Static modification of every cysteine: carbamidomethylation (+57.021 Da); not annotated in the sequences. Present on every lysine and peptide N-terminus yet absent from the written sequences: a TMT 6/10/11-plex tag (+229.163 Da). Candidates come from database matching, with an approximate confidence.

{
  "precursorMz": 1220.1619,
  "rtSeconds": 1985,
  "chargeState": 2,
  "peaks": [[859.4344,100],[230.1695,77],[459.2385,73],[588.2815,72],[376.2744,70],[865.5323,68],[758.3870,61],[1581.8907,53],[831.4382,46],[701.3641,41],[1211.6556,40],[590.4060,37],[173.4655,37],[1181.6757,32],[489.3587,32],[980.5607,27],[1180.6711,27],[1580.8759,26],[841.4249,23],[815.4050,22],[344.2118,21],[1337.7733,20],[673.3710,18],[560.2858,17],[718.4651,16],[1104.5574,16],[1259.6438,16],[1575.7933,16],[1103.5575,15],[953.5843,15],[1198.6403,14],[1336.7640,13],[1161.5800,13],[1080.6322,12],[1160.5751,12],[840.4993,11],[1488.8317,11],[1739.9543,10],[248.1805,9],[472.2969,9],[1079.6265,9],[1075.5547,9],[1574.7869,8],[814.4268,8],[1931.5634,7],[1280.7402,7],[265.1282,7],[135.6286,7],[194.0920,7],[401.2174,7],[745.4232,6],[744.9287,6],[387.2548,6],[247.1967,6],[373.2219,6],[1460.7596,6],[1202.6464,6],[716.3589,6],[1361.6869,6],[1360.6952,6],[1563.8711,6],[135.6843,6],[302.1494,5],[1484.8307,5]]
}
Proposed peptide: NDELGTPFGVTVDFQTLK
ID confidence: 0.99
Theoretical neutral mass: 2438.3099 Da; Precursor mass error: -0.3 ppm; Share of listed intensity explained: 77%; Measured neutral mass: 2438.309 Da; Order taken from the database: P7-F8
Assigned peaks: 376.2744 y1, 489.3587 y2, 590.4060 y3, 718.4651 y4, 865.5323 y5, 980.5607 y6, 1079.6265 y7, 1180.6711 y8, 1336.7640 y10, 1580.8759 y12, 344.2118 b1, 459.2385 b2, 588.2815 b3, 701.3641 b4, 758.3870 b5, 859.4344 b6, 1103.5575 b8, 1160.5751 b9, 1259.6438 b10, 1360.6952 b11, 1574.7869 b13, 1563.8711 y12-NH3, 841.4249 b6-H2O, 560.2858 a3, 673.3710 a4, 831.4382 a6, 1075.5547 a8, 1211.6556 p-NH3++, 302.1494 internal-PFG, 401.2174 internal-PFGV, 230.1695 cleaved tag, 1104.5574 b8 iso1, 1161.5800 b9 iso1, 1181.6757 y8 iso1, 1337.7733 y10 iso1, 1361.6869 b11 iso1

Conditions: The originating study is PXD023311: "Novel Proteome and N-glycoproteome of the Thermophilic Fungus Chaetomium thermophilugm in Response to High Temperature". The sample was taken from Thermochaetoides thermophila. Experimental condition: strain: CGMCC 3.17990; material: mycelium; medium: CCM medium; time: 3 days growth; temperature: 30, 50 and 55 °C mixed in one TMT set; fraction: 4. enzyme=trypsin. Instrument: Q Exactive Plus (fragmentation by HCD).